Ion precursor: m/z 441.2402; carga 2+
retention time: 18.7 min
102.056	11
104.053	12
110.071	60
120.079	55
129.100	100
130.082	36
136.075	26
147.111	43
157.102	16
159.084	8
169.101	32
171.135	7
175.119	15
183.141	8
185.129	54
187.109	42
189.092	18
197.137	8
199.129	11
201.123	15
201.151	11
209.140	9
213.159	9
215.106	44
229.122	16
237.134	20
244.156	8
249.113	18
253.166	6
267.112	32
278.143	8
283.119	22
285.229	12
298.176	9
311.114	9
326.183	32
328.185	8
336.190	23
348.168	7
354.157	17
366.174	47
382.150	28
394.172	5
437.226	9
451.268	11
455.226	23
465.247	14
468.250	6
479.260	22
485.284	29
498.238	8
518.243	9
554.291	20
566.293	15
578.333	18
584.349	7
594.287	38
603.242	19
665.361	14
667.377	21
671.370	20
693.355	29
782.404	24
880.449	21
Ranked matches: {"VDLVEHVA": "99%"}
Mods: none | Chemical formula: C39H64N10O13 | Precursor error: +0.5 ppm | Intensity explained: 31% | Backbone bonds with an ion: 6 of 7 | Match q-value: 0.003 | Measured neutral mass: 880.466 Da | Termini: one end was not made by the enzyme
Peak assignments:
102.056	11 "imm E"
104.053	12 "?"
110.071	60 "imm H"
120.079	55 "?"
129.100	100 "?"
130.082	36 "?"
136.075	26 "?"
147.111	43 "?"
157.102	16 "?"
159.084	8 "?"
169.101	32 "?"
171.135	7 "?"
175.119	15 "?"
183.141	8 "?"
185.129	54 "?"
187.109	42 "a2"
189.092	18 "?"
197.137	8 "?"
199.129	11 "?"
201.123	15 "?"
201.151	11 "?"
209.140	9 "?"
213.159	9 "?"
215.106	44 "b2"
229.122	16 "?"
237.134	20 "?"
244.156	8 "?"
249.113	18 "?"
253.166	6 "?"
267.112	32 "?"
278.143	8 "?"
283.119	22 "?"
285.229	12 "?"
298.176	9 "?"
311.114	9 "?"
326.183	32 "y3"
328.185	8 "b3"
336.190	23 "?"
348.168	7 "int VEH-H2O"
354.157	17 "?"
366.174	47 "int VEH"
382.150	28 "?"
394.172	5 "?"
437.226	9 "?"
451.268	11 "?"
455.226	23 "y4"
465.247	14 "int VEHV"
468.250	6 "?"
479.260	22 "int LVEH"
485.284	29 "?"
498.238	8 "?"
518.243	9 "?"
554.291	20 "y5"
566.293	15 "?"
578.333	18 "?"
584.349	7 "?"
594.287	38 "?"
603.242	19 "?"
665.361	14 "a6"
667.377	21 "y6"
671.370	20 "?"
693.355	29 "b6"
782.404	24 "y7"
880.449	21 "?"

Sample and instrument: The proteins had been digested by trypsin.